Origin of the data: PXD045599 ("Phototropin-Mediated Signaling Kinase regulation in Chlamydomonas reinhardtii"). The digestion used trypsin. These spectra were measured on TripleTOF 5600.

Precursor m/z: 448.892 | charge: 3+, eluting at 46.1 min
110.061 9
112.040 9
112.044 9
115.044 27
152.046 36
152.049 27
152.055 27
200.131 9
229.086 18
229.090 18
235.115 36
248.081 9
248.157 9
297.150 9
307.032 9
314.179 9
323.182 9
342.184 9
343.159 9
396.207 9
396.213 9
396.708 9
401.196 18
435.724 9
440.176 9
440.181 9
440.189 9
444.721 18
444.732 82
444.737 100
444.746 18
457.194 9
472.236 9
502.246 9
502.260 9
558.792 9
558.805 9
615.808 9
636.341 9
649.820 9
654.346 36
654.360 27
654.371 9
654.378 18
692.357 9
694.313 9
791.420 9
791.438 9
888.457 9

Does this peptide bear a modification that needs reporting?
No reportable modification.

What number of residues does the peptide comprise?
Peptide length = 13 residues.

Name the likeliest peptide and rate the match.
GGNIDPHATFSTK 99%

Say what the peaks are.
y2 (248.157), y6 (654.346), y7 (791.420), y7(2+) (396.207), y8 (888.457), y8(2+) (444.732), y9(2+) (502.246), y10(2+) (558.792), y11(2+) (615.808), b3 (229.090), b4 (342.184), y6-H2O (636.341), y8-H2O(2+) (435.724), b5-NH3 (440.176), a4 (314.179), NID internal (343.159), y7(2+)+i (396.708)

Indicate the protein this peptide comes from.
Srp40 C-terminal domain-containing protein (CHLRE_01g055400v5, A0A2K3E8B7), residues 342 to 354.

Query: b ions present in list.
b3 and b4.

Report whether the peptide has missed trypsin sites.
It has none.

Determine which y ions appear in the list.
y2, y6, y7, y8, y9, y10 and y11.